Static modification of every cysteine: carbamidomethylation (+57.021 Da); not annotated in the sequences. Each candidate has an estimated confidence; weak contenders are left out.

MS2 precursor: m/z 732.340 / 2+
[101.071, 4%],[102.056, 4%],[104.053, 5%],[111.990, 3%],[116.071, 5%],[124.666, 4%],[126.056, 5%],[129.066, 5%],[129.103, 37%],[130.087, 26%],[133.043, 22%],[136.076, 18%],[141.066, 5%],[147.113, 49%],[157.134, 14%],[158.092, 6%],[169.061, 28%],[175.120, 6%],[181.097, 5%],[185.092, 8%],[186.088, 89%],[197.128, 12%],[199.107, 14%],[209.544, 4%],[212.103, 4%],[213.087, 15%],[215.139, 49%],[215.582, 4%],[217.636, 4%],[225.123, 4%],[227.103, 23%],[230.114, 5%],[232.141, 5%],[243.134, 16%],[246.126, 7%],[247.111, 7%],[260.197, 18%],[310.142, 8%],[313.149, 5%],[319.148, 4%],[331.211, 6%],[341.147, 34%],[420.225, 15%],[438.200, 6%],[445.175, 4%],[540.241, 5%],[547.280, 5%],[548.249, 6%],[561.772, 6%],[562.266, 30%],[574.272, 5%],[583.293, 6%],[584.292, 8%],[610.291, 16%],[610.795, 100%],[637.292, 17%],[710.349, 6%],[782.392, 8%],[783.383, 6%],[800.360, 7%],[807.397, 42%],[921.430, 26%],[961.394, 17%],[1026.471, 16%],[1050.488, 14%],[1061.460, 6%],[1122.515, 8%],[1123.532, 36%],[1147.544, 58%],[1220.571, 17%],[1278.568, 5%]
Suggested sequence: GQMPENPYSEVGR, very high, 99%
Calculated mass: 1462.6511 Da; Share of listed intensity explained: 34%; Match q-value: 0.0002; Protein's organism: Felis catus; Precursor neutral mass: 1462.665 Da; Stretches of unproven order: G1-Q2, S9-E10
Fragment ions: 175.120: y1 +R | 232.141: y2 +G | 331.211: y3 +V | 547.280: y5 +SE | 710.349: y6 +Y | 807.397: y7 +P | 921.430: y8 +N | 1050.488: y9 +E | 1147.544: y10 +P | 574.272: y10²⁺ | 1278.568: y11 +M | 186.088: b2 +GQ | 169.061: b2-NH3 | 158.092: a2 | 341.147: int PEN | 438.200: int PENP | 101.071: imm(Q) | 102.056: imm(E) | 104.053: imm(M) | 136.076: imm(Y)

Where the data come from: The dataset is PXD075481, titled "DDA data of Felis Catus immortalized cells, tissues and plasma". The specimen is from Felis catus. Peptides were generated by digestion with trypsin. Fragmentation was carried out by HCD, with Q Exactive HF as the instrument.